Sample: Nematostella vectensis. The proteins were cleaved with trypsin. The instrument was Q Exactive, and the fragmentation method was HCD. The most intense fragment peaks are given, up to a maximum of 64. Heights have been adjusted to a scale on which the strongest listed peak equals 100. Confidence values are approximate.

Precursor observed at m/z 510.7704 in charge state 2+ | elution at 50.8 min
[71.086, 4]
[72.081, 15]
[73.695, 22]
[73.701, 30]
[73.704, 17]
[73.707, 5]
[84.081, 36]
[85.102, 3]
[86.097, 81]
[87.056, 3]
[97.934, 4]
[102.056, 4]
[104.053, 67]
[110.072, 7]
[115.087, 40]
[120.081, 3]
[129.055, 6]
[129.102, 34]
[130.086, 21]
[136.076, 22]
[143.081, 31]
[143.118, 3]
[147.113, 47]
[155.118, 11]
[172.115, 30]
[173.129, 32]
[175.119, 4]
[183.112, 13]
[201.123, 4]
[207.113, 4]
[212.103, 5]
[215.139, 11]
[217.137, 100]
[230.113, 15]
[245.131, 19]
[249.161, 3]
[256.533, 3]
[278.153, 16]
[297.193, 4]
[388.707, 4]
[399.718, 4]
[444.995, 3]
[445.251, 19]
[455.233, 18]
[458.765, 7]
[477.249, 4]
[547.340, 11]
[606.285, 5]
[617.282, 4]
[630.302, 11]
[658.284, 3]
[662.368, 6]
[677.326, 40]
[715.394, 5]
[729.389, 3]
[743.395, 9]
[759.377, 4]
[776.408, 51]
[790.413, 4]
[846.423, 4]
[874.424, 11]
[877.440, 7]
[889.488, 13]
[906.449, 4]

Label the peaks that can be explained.
147.113  y1
278.153  y2
547.340  y4
662.368  y5
776.408  y6
388.707  y6^2+
889.488  y7
445.251  y7^2+
245.131  b2
630.302  b5
743.395  b6
874.424  b7
129.102  y1-18
130.086  y1-17
759.377  y6-17
217.137  a2
715.394  a6
84.081  immonium K-17
86.097  immonium L/I
87.056  immonium N
104.053  immonium M

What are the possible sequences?
MLNDRLMK, 99%

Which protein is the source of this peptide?
Vitellogenin (NEMVEDRAFT_v1g205229, A7S177), residues 549 to 556.